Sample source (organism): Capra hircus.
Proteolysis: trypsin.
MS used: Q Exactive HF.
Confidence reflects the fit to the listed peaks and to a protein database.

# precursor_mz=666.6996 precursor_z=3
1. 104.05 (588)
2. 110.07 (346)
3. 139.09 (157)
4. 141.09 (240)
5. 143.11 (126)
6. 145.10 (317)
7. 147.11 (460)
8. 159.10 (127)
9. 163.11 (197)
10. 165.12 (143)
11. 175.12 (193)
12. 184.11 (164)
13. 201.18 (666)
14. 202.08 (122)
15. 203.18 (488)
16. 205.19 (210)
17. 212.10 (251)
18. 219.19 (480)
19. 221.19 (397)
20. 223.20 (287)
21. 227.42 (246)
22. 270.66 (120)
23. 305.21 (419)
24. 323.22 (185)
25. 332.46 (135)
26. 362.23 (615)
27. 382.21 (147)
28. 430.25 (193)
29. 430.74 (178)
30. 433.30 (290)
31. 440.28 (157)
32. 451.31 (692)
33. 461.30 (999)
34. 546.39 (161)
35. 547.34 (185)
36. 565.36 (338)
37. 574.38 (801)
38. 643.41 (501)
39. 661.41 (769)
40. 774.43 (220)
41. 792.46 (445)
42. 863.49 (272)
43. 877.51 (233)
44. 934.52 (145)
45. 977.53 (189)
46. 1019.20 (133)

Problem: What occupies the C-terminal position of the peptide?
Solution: K = lysine.

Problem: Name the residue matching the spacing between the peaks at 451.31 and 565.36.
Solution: The observed gap, 114.05, agrees with the residue mass of asparagine (N), 114.04.

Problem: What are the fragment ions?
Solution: 451.31 [y1 +K[iTRAQ8plex]], 565.36 [y2 +N], 877.51 [y5 +PNT], 934.52 [y6 +G], 362.23 [b1 +[iTRAQ8plex]-G], 461.30 [b2 +V], 574.38 [b3 +L], 661.41 [b4 +S], 792.46 [b5 +M], 863.49 [b6 +A], 977.53 [b7 +N], 430.25 [y5-H2O²⁺], 430.74 [y5-NH3²⁺], 643.41 [b4-H2O], 433.30 [a2], 546.39 [a3], 202.08 [int NS], 104.05 [imm M], 305.21 [tag ion]

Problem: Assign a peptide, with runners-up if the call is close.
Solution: [iTRAQ8plex]-GVLSMANSGPNTNK[iTRAQ8plex] (prob. 99%)

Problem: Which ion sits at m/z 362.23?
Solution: The peak at m/z 362.23 is assigned to b1, which represents the first residue (G), charge 1+.

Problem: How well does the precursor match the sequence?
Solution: The theoretical m/z is 666.7015, which gives an error of -2.8 ppm.